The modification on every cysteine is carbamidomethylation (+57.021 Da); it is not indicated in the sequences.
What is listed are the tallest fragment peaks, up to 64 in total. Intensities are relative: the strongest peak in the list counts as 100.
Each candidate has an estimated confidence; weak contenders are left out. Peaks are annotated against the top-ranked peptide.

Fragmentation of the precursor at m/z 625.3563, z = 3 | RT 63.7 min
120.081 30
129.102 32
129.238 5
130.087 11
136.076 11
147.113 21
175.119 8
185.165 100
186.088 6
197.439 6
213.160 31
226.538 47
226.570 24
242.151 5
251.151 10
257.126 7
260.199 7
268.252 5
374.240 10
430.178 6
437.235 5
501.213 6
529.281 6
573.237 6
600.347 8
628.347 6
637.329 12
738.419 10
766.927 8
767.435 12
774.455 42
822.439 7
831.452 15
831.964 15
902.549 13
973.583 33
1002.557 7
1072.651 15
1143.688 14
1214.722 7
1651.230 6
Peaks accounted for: 147.113 y1, 374.240 y4, 774.455 y8, 902.549 y9, 973.583 y10, 1072.651 y11, 1143.688 y12, 1214.722 y13, 738.419 y15 2+, 766.927 y16 2+, 831.452 y17 2+, 213.160 b2, 129.102 y1-H2O, 130.087 y1-NH3, 185.165 a2, 186.088 NA internal, 242.151 AAV internal, 257.126 NAA internal, 529.281 PFGVGA internal, 120.081 imm(F), 767.435 y16 2+ iso1
Peptide call: LVEGFNAAVAKPFGVGAVK, probability 99%
PTMs: none | Chemical formula: C88H140N22O23 | Calculated mass: 1873.0462 Da | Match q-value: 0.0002 | Source protein: Diphosphomevalonate decarboxylase (FOMPIDRAFT_1140388, S8EHV4) | Precursor neutral mass: 1873.047 Da | Order not shown by the fragments: L1-V2, F5-N6, P12-V15, G16-V18

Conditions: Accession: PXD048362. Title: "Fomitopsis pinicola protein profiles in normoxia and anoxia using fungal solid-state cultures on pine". Sample source (organism): Fomitopsis pinicola. The protein sample was treated with trypsin for digestion. Analysis was carried out on Orbitrap Exploris 480.